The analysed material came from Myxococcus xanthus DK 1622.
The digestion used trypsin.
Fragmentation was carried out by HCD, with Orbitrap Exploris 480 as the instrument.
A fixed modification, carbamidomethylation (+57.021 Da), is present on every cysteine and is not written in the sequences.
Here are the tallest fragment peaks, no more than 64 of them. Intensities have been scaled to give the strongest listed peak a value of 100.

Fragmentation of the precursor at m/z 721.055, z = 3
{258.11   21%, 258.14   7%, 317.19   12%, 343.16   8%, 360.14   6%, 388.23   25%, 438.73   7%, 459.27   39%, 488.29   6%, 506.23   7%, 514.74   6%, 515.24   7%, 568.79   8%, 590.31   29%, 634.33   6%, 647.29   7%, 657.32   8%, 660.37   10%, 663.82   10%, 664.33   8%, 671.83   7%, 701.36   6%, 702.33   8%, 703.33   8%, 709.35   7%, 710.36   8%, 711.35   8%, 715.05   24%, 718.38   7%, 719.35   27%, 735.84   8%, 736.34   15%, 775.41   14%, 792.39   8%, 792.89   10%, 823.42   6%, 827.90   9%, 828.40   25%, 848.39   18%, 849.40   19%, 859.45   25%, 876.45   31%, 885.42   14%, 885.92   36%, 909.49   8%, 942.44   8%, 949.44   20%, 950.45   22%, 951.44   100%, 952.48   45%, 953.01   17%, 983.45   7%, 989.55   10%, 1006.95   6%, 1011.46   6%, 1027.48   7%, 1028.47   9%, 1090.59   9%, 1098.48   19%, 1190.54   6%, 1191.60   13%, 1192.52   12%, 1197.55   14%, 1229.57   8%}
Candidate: EKSVGELVQTTITDTAGQKR (90%)
PTMs: none | Molecular formula: C90H157N27O34 | Monoisotopic mass: 2160.1386 Da | Matched intensity: 16% | Bond coverage: 8 of 19 | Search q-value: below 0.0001 | Protein match: Signal recognition particle protein (ffh, Q1D2W0) | Protein's organism: Myxococcus xanthus | Observed mass: 2160.143 Da | Order not shown by the fragments: E1-K2, S3-V4, G5-T10, T15-A16, G17-R20
Peak assignments:
- 258.14: b2
- 438.73: y8++
- 488.29: y4
- 660.37: y6
- 701.36: y13-NH3++
- 715.05: parent-H2O+++
- 775.41: y7
- 859.45: y16++
- 876.45: y8
- 989.55: y9
- 1090.59: y10
Probable second peptide in the scan: EQMDALRNSYTEEMAAAAR [z=3] - b2 258.11, y3 317.19, y4 388.23, y5 459.27, y6 590.31, y7 719.35, y8 848.39, y9 949.44